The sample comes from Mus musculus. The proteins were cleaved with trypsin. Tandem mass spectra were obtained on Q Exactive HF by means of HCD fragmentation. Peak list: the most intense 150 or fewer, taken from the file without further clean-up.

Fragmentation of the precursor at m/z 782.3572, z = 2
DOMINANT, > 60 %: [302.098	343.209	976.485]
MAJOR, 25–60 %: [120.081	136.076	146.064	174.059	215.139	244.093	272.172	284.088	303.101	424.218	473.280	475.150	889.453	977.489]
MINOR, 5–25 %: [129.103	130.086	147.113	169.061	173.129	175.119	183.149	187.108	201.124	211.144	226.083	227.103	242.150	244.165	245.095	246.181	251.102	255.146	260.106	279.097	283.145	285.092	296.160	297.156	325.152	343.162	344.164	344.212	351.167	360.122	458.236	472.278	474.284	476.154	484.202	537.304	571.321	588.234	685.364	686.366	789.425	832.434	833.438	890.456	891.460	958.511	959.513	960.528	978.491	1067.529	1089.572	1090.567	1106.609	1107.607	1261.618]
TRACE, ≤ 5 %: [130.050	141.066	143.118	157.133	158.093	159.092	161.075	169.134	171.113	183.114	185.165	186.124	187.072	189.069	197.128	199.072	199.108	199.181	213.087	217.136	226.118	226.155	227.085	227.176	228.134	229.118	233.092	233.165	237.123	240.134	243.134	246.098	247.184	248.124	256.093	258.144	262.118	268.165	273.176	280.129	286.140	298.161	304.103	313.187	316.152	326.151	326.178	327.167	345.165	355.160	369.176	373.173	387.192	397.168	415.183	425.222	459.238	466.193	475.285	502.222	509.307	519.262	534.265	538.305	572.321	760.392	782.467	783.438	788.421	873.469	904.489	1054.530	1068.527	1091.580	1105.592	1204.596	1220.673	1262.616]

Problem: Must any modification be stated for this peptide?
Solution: Yes. What should be reported: acetylation on the N-terminus.

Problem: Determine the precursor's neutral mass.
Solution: 1562.700 Da [(m/z − 1.00728) × 2].

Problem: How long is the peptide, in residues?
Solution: The peptide has 14 residues.

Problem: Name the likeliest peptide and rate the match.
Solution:
1. [Acetyl]-MEGDLSGFNIDAPR | high, 99%

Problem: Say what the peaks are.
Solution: F immonium = 120.081 | a1 = 146.064 | y1-NH3 = 158.093 | b1 = 174.059 | y1 = 175.119 | int LSG-H2O = 240.134 | y2-NH3 = 255.146 | int LSG = 258.144 | y2 = 272.172 | y2 isotope = 273.176 | int EGD-H2O = 284.088 | int EGD-H2O isotope = 285.092 | int GDL = 286.140 | int EGD = 302.098 | int EGD isotope = 303.101 | int EGD 2nd isotope = 304.103 | int DLS = 316.152 | int NID = 343.162 | y3 = 343.209 | y3 isotope = 344.212 | b3 = 360.122 | int GDLS = 373.173 | int EGDL = 415.183 | y4 = 458.236 | y4 isotope = 459.238 | b4 = 475.150 | b4 isotope = 476.154 | y5 = 571.321 | y5 isotope = 572.321 | b5 = 588.234 | y6 = 685.364 | y6 isotope = 686.366 | y7 = 832.434 | y7 isotope = 833.438 | y8 = 889.453 | y8 isotope = 890.456 | y8 2nd isotope = 891.460 | y9 = 976.485 | y9 isotope = 977.489 | y9 2nd isotope = 978.491 | y10 = 1089.572 | y10 isotope = 1090.567 | y11 = 1204.596 | y12 = 1261.618 | y12 isotope = 1262.616